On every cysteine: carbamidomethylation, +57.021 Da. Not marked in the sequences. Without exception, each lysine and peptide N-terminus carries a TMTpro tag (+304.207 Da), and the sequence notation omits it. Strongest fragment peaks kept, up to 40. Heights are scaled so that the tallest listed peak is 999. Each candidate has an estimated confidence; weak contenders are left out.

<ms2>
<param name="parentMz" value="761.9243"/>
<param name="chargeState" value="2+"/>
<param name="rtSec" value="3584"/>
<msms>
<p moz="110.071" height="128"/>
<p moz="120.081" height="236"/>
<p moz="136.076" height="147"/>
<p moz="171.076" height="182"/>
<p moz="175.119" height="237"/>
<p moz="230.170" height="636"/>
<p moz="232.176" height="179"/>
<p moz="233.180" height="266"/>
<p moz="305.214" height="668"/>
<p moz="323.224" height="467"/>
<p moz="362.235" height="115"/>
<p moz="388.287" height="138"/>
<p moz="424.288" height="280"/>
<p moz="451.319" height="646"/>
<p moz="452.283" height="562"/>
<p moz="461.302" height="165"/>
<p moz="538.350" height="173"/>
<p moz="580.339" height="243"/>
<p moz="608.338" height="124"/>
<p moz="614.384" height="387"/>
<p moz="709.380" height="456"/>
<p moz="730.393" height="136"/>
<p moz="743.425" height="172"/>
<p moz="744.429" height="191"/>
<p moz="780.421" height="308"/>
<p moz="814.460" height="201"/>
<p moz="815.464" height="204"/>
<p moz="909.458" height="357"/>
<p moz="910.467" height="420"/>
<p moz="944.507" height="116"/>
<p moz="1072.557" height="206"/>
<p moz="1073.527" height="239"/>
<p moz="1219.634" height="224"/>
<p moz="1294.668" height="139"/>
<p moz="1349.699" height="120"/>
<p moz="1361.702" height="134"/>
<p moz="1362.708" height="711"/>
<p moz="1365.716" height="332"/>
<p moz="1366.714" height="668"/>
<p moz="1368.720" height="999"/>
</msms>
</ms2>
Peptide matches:
  FQEAEYK - 0.99
Mods: only the fixed ones
Formula: C58[13C]14H109N11[15N]4O20
Monoisotopic mass: 1521.8324 Da
Cleavages seen: 6 of 6
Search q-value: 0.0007
Protein: C-type mannose receptor 2 (MRC2, Q9UBG0)
Position in protein: 832-838
Organism: Homo sapiens
Neutral mass: 1521.834 Da
Peaks accounted for:
mz,ion
120.081,F immonium
136.076,Y immonium
305.214,whole tag
424.288,a1
451.319,y1
452.283,b1
580.339,b2
614.384,y2
709.380,b3
743.425,y3
780.421,b4
814.460,y4
815.464,y4 M+1
909.458,b5

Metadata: Sample source (organism): Homo sapiens. Proteins were proteolysed with trypsin. Fragmentation by HCD; spectra measured on Orbitrap Exploris 480.